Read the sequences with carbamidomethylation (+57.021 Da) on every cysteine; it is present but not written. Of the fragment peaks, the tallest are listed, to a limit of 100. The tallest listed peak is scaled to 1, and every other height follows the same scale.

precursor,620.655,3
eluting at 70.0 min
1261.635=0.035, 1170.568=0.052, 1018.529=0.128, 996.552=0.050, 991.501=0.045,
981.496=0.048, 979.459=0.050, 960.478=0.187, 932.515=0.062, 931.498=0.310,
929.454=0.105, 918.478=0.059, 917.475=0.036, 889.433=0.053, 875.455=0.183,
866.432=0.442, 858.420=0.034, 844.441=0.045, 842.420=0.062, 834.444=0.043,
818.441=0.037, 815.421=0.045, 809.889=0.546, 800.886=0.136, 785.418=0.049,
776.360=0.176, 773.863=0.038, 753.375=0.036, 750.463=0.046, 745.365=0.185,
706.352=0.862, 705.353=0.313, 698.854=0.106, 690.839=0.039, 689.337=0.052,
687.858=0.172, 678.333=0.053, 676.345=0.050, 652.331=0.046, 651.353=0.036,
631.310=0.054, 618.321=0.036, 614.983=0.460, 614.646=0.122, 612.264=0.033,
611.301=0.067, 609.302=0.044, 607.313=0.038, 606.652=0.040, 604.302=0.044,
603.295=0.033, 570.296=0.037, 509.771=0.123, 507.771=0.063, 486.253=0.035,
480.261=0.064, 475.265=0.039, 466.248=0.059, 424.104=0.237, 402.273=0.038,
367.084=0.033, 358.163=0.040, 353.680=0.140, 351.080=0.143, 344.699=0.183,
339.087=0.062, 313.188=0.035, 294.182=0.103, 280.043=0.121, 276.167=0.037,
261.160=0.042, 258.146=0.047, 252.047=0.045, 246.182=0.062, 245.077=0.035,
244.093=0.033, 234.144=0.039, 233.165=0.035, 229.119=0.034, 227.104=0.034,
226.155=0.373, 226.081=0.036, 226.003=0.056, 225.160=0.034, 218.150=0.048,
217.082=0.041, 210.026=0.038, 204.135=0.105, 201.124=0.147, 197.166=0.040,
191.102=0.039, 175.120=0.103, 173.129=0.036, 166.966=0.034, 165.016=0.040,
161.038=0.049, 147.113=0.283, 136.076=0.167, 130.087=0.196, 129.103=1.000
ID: KLEDINESPKPEGFTR
Reliability: firm, 99%
PTMs: none; Elemental formula: C81H130N22O28; Theoretical neutral mass: 1858.9425 Da; Backbone bonds with an ion: 13 of 15; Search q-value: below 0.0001; Protein: Cytochrome P450 (Cyp2a22, B2RXZ2); Measured neutral mass: 1858.943 Da; Residues the ladder does not order: N6-E7, G13-F14
Fragment assignments: {"175.120": "y1", "225.160": "b2-17", "276.167": "y2", "313.188": "int(SPK)", "353.680": "y6^2", "358.163": "int(LED)", "466.248": "y8^2", "480.261": "y4", "486.253": "b4", "509.771": "y9^2", "609.302": "y5", "614.646": "p-18^3", "614.983": "p-17^3", "631.310": "y11^2", "687.858": "y12^2", "689.337": "y6-17", "706.352": "y6", "745.365": "y13^2", "800.886": "y14-18^2", "809.889": "y14^2", "834.444": "y7", "842.420": "b7", "866.432": "y15^2", "929.454": "b8", "931.498": "y8", "1018.529": "y9", "1261.635": "y11"}

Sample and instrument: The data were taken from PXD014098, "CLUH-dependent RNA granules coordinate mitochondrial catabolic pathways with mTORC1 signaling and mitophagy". Organism(s): Mus musculus. The enzyme used for digestion was trypsin. These are HCD spectra acquired on Q Exactive.